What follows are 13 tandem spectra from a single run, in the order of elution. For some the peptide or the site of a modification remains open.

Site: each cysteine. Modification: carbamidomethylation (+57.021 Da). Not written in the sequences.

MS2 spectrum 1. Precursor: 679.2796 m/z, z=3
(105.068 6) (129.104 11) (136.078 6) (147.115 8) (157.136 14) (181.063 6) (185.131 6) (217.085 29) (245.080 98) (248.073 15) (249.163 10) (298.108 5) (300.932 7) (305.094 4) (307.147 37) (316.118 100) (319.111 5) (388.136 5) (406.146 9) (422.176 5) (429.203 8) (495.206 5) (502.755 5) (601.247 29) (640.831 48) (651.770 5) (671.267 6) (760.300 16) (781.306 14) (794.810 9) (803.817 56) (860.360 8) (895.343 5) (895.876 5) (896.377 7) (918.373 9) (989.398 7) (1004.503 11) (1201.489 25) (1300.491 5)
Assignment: DEAISCGTPDAHGGNMDCK as its M+1 isotope (very strong)
Matched intensity: 82%; Order taken from the database: D1-E2, C6-G7, P9-D10, G13-M16
What each peak is:
(105.068 6)(?) (129.104 11)(y1-H2O) (136.078 6)(?) (147.115 8)(y1) (157.136 14)(internal AI-CO) (181.063 6)(?) (185.131 6)(internal AI) (217.085 29)(a2) (245.080 98)(b2) (248.073 15)(internal SC) (249.163 10)(?) (298.108 5)(b3-H2O) (300.932 7)(?) (305.094 4)(internal SCG) (307.147 37)(y2) (316.118 100)(b3) (319.111 5)(internal CGT) (388.136 5)(?) (406.146 9)(internal SCGT) (422.176 5)(y3) (429.203 8)(b4) (495.206 5)(y9++) (502.755 5)(?) (601.247 29)(y11++) (640.831 48)(?) (651.770 5)(y12++) (671.267 6)(?) (760.300 16)(y14++) (781.306 14)(y7) (794.810 9)(y15-H2O++) (803.817 56)(y15++) (860.360 8)(y16++) (895.343 5)(?) (895.876 5)(y17++) (896.377 7)(y17++ iso1) (918.373 9)(y8) (989.398 7)(y9) (1004.503 11)(?) (1201.489 25)(y11) (1300.491 5)(?)

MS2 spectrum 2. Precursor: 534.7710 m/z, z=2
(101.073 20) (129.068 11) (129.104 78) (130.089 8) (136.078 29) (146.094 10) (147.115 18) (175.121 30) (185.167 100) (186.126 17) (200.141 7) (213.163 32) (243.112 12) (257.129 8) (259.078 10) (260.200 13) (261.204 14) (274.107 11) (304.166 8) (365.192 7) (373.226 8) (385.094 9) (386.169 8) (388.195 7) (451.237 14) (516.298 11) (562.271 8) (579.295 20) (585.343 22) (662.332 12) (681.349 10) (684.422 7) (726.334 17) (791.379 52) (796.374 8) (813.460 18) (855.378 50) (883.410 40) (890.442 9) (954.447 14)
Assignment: LVEM(+15.99)QFER as its M+1 isotope (very strong)
Matched intensity: 48%; Order taken from the database: none
What each peak is:
(101.073 20)(imm. Q) (129.068 11)(?) (129.104 78)(?) (130.089 8)(?) (136.078 29)(?) (146.094 10)(?) (147.115 18)(?) (175.121 30)(y1) (185.167 100)(a2) (186.126 17)(?) (200.141 7)(?) (213.163 32)(b2) (243.112 12)(?) (257.129 8)(?) (259.078 10)(?) (260.200 13)(?) (261.204 14)(?) (274.107 11)(?) (304.166 8)(y2) (365.192 7)(?) (373.226 8)(?) (385.094 9)(?) (386.169 8)(?) (388.195 7)(?) (451.237 14)(y3) (516.298 11)(?) (562.271 8)(y4-NH3) (579.295 20)(y4) (585.343 22)(?) (662.332 12)(y5-CH4SO) (681.349 10)(?) (684.422 7)(?) (726.334 17)(y5) (791.379 52)(y6-CH4SO) (796.374 8)(?) (813.460 18)(?) (855.378 50)(y6) (883.410 40)(?) (890.442 9)(?) (954.447 14)(y7)

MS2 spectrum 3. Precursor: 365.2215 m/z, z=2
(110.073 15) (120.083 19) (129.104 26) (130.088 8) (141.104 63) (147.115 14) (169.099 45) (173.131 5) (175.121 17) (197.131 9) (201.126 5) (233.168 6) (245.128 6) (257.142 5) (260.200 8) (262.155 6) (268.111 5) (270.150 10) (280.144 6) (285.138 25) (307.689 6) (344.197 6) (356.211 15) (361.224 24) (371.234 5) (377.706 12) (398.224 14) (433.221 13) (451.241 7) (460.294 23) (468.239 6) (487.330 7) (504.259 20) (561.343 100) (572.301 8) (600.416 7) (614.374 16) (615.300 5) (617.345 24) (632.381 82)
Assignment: PATVVSR (very strong)
Matched intensity: 60%; Order taken from the database: none
What each peak is:
(110.073 15)(?) (120.083 19)(?) (129.104 26)(?) (130.088 8)(?) (141.104 63)(a2) (147.115 14)(?) (169.099 45)(b2) (173.131 5)(internal TV-CO) (175.121 17)(y1) (197.131 9)(?) (201.126 5)(internal TV) (233.168 6)(?) (245.128 6)(y2-NH3) (257.142 5)(?) (260.200 8)(?) (262.155 6)(y2) (268.111 5)(?) (270.150 10)(b3) (280.144 6)(?) (285.138 25)(?) (307.689 6)(y6-H2O++) (344.197 6)(y3-NH3) (356.211 15)(?) (361.224 24)(y3) (371.234 5)(internal ATVV) (377.706 12)(?) (398.224 14)(?) (433.221 13)(?) (451.241 7)(?) (460.294 23)(y4) (468.239 6)(?) (487.330 7)(?) (504.259 20)(?) (561.343 100)(y5) (572.301 8)(?) (600.416 7)(?) (614.374 16)(y6-H2O) (615.300 5)(?) (617.345 24)(?) (632.381 82)(y6)

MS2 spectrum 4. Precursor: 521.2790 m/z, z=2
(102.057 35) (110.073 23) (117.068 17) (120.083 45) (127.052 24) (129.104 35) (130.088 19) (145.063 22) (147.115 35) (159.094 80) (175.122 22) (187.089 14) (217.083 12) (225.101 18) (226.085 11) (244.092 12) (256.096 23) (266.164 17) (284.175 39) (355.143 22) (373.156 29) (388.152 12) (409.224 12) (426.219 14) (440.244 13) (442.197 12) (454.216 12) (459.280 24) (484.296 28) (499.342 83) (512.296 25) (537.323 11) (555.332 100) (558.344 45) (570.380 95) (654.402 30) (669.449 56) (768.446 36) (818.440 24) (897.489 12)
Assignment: GSENVASLHK (very strong)
Matched intensity: 45%; Order taken from the database: G1-S2, S7-L8
What each peak is:
(102.057 35)(imm. E) (110.073 23)(imm. H) (117.068 17)(a2) (120.083 45)(?) (127.052 24)(b2-H2O) (129.104 35)(y1-H2O) (130.088 19)(y1-NH3) (145.063 22)(b2) (147.115 35)(y1) (159.094 80)(?) (175.122 22)(?) (187.089 14)(?) (217.083 12)(?) (225.101 18)(?) (226.085 11)(?) (244.092 12)(?) (256.096 23)(b3-H2O) (266.164 17)(y2-H2O) (284.175 39)(y2) (355.143 22)(?) (373.156 29)(?) (388.152 12)(b4) (409.224 12)(internal ASLH) (426.219 14)(?) (440.244 13)(y8-H2O++) (442.197 12)(?) (454.216 12)(?) (459.280 24)(?) (484.296 28)(y4) (499.342 83)(?) (512.296 25)(?) (537.323 11)(y5-H2O) (555.332 100)(y5) (558.344 45)(?) (570.380 95)(?) (654.402 30)(y6) (669.449 56)(?) (768.446 36)(y7) (818.440 24)(?) (897.489 12)(y8)

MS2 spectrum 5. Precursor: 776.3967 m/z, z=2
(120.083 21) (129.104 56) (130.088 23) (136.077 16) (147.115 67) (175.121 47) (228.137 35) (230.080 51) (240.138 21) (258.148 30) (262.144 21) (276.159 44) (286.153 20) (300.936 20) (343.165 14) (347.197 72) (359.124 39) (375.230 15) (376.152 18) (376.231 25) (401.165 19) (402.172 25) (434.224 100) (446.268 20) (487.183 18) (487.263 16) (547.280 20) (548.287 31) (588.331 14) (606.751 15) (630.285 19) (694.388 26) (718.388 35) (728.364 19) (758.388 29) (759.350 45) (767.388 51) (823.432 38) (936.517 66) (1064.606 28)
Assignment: DNEQKLETFVAEK as its M+1 isotope (very strong)
Matched intensity: 56%; Order taken from the database: T8-F9
What each peak is:
(120.083 21)(imm. F) (129.104 56)(y1-H2O) (130.088 23)(y1-NH3) (136.077 16)(?) (147.115 67)(y1) (175.121 47)(?) (228.137 35)(?) (230.080 51)(b2) (240.138 21)(?) (258.148 30)(y2-H2O) (262.144 21)(?) (276.159 44)(y2) (286.153 20)(?) (300.936 20)(?) (343.165 14)(?) (347.197 72)(y3) (359.124 39)(b3) (375.230 15)(?) (376.152 18)(?) (376.231 25)(?) (401.165 19)(?) (402.172 25)(?) (434.224 100)(?) (446.268 20)(y4) (487.183 18)(b4) (487.263 16)(?) (547.280 20)(?) (548.287 31)(?) (588.331 14)(y10-NH3++) (606.751 15)(?) (630.285 19)(?) (694.388 26)(y6) (718.388 35)(y12++) (728.364 19)(b6) (758.388 29)(?) (759.350 45)(?) (767.388 51)(parent-NH3++) (823.432 38)(y7) (936.517 66)(y8) (1064.606 28)(y9)

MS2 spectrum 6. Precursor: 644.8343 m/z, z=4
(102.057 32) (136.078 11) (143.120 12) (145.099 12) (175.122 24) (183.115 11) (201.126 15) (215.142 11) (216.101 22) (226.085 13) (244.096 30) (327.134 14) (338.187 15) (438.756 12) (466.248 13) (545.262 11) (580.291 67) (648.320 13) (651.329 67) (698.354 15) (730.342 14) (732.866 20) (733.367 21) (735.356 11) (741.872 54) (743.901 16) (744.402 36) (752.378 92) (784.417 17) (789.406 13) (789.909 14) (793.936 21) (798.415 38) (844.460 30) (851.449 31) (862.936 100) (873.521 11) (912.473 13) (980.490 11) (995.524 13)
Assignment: LMYHGQPVRPTDSLEVTANQYR as its M+1 isotope (very strong)
Matched intensity: 73%; Order taken from the database: L1-H4, G5-Q6, P7-T11
What each peak is:
(102.057 32)(imm. E) (136.078 11)(imm. Y) (143.120 12)(?) (145.099 12)(?) (175.122 24)(y1) (183.115 11)(internal SL-H2O) (201.126 15)(internal SL) (215.142 11)(?) (216.101 22)(?) (226.085 13)(?) (244.096 30)(?) (327.134 14)(?) (338.187 15)(y2) (438.756 12)(?) (466.248 13)(y3) (545.262 11)(b4) (580.291 67)(y4) (648.320 13)(y11++) (651.329 67)(y5) (698.354 15)(b12++) (730.342 14)(b6) (732.866 20)(b13-H2O++) (733.367 21)(b13-H2O++ iso1) (735.356 11)(y6-NH3) (741.872 54)(b13++) (743.901 16)(?) (744.402 36)(?) (752.378 92)(y6) (784.417 17)(?) (789.406 13)(b14-H2O++) (789.909 14)(b14-NH3++) (793.936 21)(?) (798.415 38)(b14++) (844.460 30)(?) (851.449 31)(y7) (862.936 100)(b15++) (873.521 11)(?) (912.473 13)(b16++) (980.490 11)(y8) (995.524 13)(?)

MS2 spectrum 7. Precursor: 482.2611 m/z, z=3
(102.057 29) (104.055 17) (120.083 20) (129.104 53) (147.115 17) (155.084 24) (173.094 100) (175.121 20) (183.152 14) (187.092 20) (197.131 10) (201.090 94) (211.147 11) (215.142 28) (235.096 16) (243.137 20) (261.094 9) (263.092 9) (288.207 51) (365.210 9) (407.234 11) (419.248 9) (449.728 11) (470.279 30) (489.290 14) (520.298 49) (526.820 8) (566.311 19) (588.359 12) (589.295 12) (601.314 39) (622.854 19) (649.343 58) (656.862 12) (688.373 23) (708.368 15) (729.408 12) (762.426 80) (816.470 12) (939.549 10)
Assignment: MMELPIKPQNSR as its M+1 isotope (very strong)
Matched intensity: 21%; Order taken from the database: P5-I6, P8-S11
What each peak is:
(102.057 29)(imm. E) (104.055 17)(imm. M) (120.083 20)(?) (129.104 53)(?) (147.115 17)(?) (155.084 24)(?) (173.094 100)(?) (175.121 20)(y1) (183.152 14)(?) (187.092 20)(?) (197.131 10)(?) (201.090 94)(?) (211.147 11)(?) (215.142 28)(?) (235.096 16)(a2) (243.137 20)(?) (261.094 9)(?) (263.092 9)(b2) (288.207 51)(?) (365.210 9)(y6++) (407.234 11)(?) (419.248 9)(?) (449.728 11)(?) (470.279 30)(y8++) (489.290 14)(?) (520.298 49)(?) (526.820 8)(y9++) (566.311 19)(?) (588.359 12)(?) (589.295 12)(?) (601.314 39)(y5) (622.854 19)(?) (649.343 58)(?) (656.862 12)(y11++) (688.373 23)(?) (708.368 15)(?) (729.408 12)(y6) (762.426 80)(?) (816.470 12)(?) (939.549 10)(y8)

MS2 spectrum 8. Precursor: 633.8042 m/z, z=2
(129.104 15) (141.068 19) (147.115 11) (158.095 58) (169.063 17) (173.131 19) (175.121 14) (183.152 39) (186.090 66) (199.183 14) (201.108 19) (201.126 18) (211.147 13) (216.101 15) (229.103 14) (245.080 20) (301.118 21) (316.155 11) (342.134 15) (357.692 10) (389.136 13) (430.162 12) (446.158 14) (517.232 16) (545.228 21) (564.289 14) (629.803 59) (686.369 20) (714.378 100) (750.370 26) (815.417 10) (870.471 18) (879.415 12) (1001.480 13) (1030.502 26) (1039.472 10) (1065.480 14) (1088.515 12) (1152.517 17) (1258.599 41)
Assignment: ISDAEWEIM(+15.99)R as its M+1 isotope (very strong)
Matched intensity: 29%; Order taken from the database: E7-M9
What each peak is:
(129.104 15)(?) (141.068 19)(?) (147.115 11)(?) (158.095 58)(y1-NH3) (169.063 17)(?) (173.131 19)(a2) (175.121 14)(y1) (183.152 39)(?) (186.090 66)(?) (199.183 14)(?) (201.108 19)(?) (201.126 18)(b2) (211.147 13)(?) (216.101 15)(?) (229.103 14)(?) (245.080 20)(?) (301.118 21)(?) (316.155 11)(b3) (342.134 15)(?) (357.692 10)(?) (389.136 13)(?) (430.162 12)(?) (446.158 14)(?) (517.232 16)(?) (545.228 21)(?) (564.289 14)(y4) (629.803 59)(?) (686.369 20)(y5-CH4SO) (714.378 100)(?) (750.370 26)(y5) (815.417 10)(y6-CH4SO) (870.471 18)(?) (879.415 12)(y6) (1001.480 13)(y8-CH4SO) (1030.502 26)(?) (1039.472 10)(?) (1065.480 14)(y8) (1088.515 12)(y9-CH4SO) (1152.517 17)(y9) (1258.599 41)(?)

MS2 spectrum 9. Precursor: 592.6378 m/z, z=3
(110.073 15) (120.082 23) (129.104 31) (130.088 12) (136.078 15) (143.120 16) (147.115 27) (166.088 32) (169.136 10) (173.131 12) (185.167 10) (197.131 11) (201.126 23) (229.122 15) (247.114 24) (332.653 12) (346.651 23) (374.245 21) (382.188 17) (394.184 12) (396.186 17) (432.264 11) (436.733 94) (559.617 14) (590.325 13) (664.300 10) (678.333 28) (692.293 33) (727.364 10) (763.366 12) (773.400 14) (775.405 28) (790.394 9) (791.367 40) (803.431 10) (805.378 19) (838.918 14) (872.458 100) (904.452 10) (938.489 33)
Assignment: VPFM(+15.99)YHIPGQTN(+0.98)GGIK (strong)
Matched intensity: 66%; Order taken from the database: F3-H6, G9-Q10, T11-N12, G13-I15
What each peak is:
(110.073 15)(imm. H) (120.082 23)(imm. F) (129.104 31)(y1-H2O) (130.088 12)(y1-NH3) (136.078 15)(imm. Y) (143.120 16)(?) (147.115 27)(y1) (166.088 32)(?) (169.136 10)(a2) (173.131 12)(?) (185.167 10)(?) (197.131 11)(b2) (201.126 23)(?) (229.122 15)(?) (247.114 24)(?) (332.653 12)(?) (346.651 23)(?) (374.245 21)(y4) (382.188 17)(?) (394.184 12)(?) (396.186 17)(b6++) (432.264 11)(?) (436.733 94)(y9++) (559.617 14)(y15+++) (590.325 13)(y6) (664.300 10)(?) (678.333 28)(?) (692.293 33)(internal PFM(+15.99)YH) (727.364 10)(b6-CH4SO) (763.366 12)(a6) (773.400 14)(?) (775.405 28)(y8) (790.394 9)(y14++) (791.367 40)(b6) (803.431 10)(?) (805.378 19)(internal PFM(+15.99)YHI) (838.918 14)(y15++) (872.458 100)(y9) (904.452 10)(b7) (938.489 33)(?)

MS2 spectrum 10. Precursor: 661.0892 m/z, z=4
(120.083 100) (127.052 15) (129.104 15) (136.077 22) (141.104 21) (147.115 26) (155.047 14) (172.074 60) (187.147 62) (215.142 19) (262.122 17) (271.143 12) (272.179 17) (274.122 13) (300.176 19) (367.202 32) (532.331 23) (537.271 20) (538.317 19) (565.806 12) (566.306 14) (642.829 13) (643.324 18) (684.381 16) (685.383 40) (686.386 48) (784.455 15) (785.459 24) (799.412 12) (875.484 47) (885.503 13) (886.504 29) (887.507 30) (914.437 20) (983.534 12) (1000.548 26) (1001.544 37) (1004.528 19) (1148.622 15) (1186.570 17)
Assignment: TIELHALTKPDFNM(+15.99)VDYVFNEK as its M+1 isotope (very weak); alternatively TIEIHALTKPDFNM(+15.99)VDYVFNEK as its M+1 isotope (very weak)
I/L variants: identical fragment masses.
What each peak is (top candidate):
(120.083 100)(imm. F) (127.052 15)(?) (129.104 15)(y1-H2O) (136.077 22)(imm. Y) (141.104 21)(?) (147.115 26)(y1) (155.047 14)(?) (172.074 60)(?) (187.147 62)(a2) (215.142 19)(b2) (262.122 17)(?) (271.143 12)(?) (272.179 17)(?) (274.122 13)(?) (300.176 19)(?) (367.202 32)(?) (532.331 23)(?) (537.271 20)(y4) (538.317 19)(?) (565.806 12)(?) (566.306 14)(?) (642.829 13)(?) (643.324 18)(?) (684.381 16)(?) (685.383 40)(?) (686.386 48)(?) (784.455 15)(?) (785.459 24)(?) (799.412 12)(y6) (875.484 47)(?) (885.503 13)(?) (886.504 29)(?) (887.507 30)(?) (914.437 20)(y7) (983.534 12)(?) (1000.548 26)(?) (1001.544 37)(?) (1004.528 19)(?) (1148.622 15)(?) (1186.570 17)(?)

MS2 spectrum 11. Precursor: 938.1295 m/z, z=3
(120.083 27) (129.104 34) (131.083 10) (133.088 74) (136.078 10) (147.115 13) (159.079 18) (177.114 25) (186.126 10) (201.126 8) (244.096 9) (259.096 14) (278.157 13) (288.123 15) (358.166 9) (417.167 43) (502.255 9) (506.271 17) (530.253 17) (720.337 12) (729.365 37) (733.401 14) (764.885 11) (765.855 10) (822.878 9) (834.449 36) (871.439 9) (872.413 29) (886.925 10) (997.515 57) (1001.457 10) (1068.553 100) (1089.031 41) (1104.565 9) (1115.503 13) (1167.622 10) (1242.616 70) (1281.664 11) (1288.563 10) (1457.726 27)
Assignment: SAEEISEKPDDSLENVAYTNIDIMK as its M+1 isotope (very strong)
Matched intensity: 61%; Order taken from the database: S1-A2, S6-S12, L13-E14, N20-I21, D22-I23
What each peak is:
(120.083 27)(?) (129.104 34)(y1-H2O) (131.083 10)(a2) (133.088 74)(?) (136.078 10)(imm. Y) (147.115 13)(y1) (159.079 18)(b2) (177.114 25)(?) (186.126 10)(?) (201.126 8)(internal IS) (244.096 9)(internal EN) (259.096 14)(internal EE) (278.157 13)(y2) (288.123 15)(b3) (358.166 9)(?) (417.167 43)(b4) (502.255 9)(a5) (506.271 17)(y4) (530.253 17)(b5) (720.337 12)(?) (729.365 37)(?) (733.401 14)(y6) (764.885 11)(?) (765.855 10)(b14++) (822.878 9)(b15++) (834.449 36)(y7) (871.439 9)(?) (872.413 29)(b16++) (886.925 10)(?) (997.515 57)(y8) (1001.457 10)(?) (1068.553 100)(y9) (1089.031 41)(y19-H2O++) (1104.565 9)(?) (1115.503 13)(?) (1167.622 10)(y10) (1242.616 70)(?) (1281.664 11)(y11) (1288.563 10)(b12) (1457.726 27)(?)

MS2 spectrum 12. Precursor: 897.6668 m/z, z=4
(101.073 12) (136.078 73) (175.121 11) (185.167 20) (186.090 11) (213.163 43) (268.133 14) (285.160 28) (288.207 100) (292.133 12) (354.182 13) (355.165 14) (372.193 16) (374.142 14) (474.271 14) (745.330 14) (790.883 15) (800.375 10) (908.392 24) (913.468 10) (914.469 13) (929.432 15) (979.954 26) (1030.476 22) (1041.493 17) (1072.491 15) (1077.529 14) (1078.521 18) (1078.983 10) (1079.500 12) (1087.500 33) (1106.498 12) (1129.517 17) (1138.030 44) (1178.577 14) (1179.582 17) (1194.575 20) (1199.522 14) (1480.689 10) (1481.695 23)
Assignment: QGVSPEM(+15.99)YYQLTNTTEEDLHKQMEEDADIR as its M+1 isotope (strong)
Matched intensity: 72%; Order taken from the database: Q1-G2, P5-M7, Y9-Q10, E16-K21, Q22-D26, A27-D28
What each peak is:
(101.073 12)(a1) (136.078 73)(imm. Y) (175.121 11)(y1) (185.167 20)(?) (186.090 11)(b2) (213.163 43)(?) (268.133 14)(b3-NH3) (285.160 28)(b3) (288.207 100)(y2) (292.133 12)(internal YQ) (354.182 13)(b4-H2O) (355.165 14)(b4-NH3) (372.193 16)(b4) (374.142 14)(internal PEM(+15.99)) (474.271 14)(y4) (745.330 14)(b7) (790.883 15)(?) (800.375 10)(?) (908.392 24)(b8) (913.468 10)(?) (914.469 13)(?) (929.432 15)(y15++) (979.954 26)(y16++) (1030.476 22)(y17++) (1041.493 17)(?) (1072.491 15)(y26+++) (1077.529 14)(?) (1078.521 18)(?) (1078.983 10)(y18-NH3++) (1079.500 12)(?) (1087.500 33)(y18++) (1106.498 12)(y9) (1129.517 17)(y19-NH3++) (1138.030 44)(y19++) (1178.577 14)(?) (1179.582 17)(?) (1194.575 20)(y20++) (1199.522 14)(b10) (1480.689 10)(?) (1481.695 23)(?)

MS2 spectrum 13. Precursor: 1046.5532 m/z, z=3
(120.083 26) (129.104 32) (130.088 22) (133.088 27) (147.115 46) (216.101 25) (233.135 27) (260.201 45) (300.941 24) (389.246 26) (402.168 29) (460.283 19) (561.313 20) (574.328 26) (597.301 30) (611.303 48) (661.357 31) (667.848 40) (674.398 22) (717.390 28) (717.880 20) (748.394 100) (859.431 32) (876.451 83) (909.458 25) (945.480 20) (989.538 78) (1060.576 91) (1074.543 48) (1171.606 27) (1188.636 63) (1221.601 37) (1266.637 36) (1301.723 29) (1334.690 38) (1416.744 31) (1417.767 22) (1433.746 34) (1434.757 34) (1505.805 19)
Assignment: M(+15.99)IDEGVKGVEFIVANTDIQALQSSNAEIK as its M+2 isotope (strong)
Matched intensity: 78%; Order taken from the database: M1-V9, E10-F11, A14-T16
What each peak is:
(120.083 26)(imm. F) (129.104 32)(y1-H2O) (130.088 22)(y1-NH3) (133.088 27)(?) (147.115 46)(y1) (216.101 25)(internal NT) (233.135 27)(a2) (260.201 45)(y2) (300.941 24)(?) (389.246 26)(y3) (402.168 29)(internal ANTD) (460.283 19)(y4) (561.313 20)(?) (574.328 26)(y5) (597.301 30)(?) (611.303 48)(b11++) (661.357 31)(y6) (667.848 40)(b12++) (674.398 22)(?) (717.390 28)(?) (717.880 20)(?) (748.394 100)(y7) (859.431 32)(y8-NH3) (876.451 83)(y8) (909.458 25)(?) (945.480 20)(b9) (989.538 78)(y9) (1060.576 91)(y10) (1074.543 48)(?) (1171.606 27)(y11-NH3) (1188.636 63)(y11) (1221.601 37)(b11) (1266.637 36)(?) (1301.723 29)(y12) (1334.690 38)(b12) (1416.744 31)(y13) (1417.767 22)(?) (1433.746 34)(b13) (1434.757 34)(b13 iso1) (1505.805 19)(?)

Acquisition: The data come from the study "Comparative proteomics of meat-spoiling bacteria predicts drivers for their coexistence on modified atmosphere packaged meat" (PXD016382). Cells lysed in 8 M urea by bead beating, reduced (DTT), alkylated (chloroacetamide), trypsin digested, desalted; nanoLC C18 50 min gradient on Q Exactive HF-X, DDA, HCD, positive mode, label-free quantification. Experimental condition: material: bacterial cells; medium: meat simulation medium; time: exponential growth phase. Proteolysis: trypsin. Fragmentation: HCD; instrument: Q Exactive HF-X.